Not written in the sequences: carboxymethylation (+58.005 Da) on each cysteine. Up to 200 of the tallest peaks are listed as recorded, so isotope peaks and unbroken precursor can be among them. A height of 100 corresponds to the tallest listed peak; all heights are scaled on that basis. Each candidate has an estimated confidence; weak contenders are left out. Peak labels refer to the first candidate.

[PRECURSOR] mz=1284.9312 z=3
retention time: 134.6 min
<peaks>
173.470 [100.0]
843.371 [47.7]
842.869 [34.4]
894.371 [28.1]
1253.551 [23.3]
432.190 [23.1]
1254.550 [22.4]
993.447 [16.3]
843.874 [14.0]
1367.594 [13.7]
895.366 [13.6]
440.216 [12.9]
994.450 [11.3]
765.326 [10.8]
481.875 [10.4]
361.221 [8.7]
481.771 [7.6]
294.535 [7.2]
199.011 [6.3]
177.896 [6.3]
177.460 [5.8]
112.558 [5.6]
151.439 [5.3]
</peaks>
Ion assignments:
ion	m/z
y3 +SVR	361.221
y6 +CQD	765.326
y7 +E	894.371
y8 +V	993.447
y10 +PY	1253.551
y11 +N	1367.594
y14²⁺ +PGY	842.869
int. NPGY	432.190
y14²⁺ 13C	843.371
y14²⁺ 13C2	843.874
y8 13C	994.450
y10 13C	1254.550
Potential peptides:
1. IADAFSPASVDNQLNAQLAAGNPGYNPYVECQDSVR [uncertain, 60%]
Measured neutral mass: 3851.772 Da

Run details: The biological material was derived from Homo sapiens. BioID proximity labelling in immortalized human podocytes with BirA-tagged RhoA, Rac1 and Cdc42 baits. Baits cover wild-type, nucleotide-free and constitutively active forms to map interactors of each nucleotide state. Conditions of this sample: material: immortalized podocytes, streptavidin pulldown; treatment: BioID bait Rac1; genotype: nucleotide-free mutant. enzyme=trypsin. The data come from Orbitrap Fusion.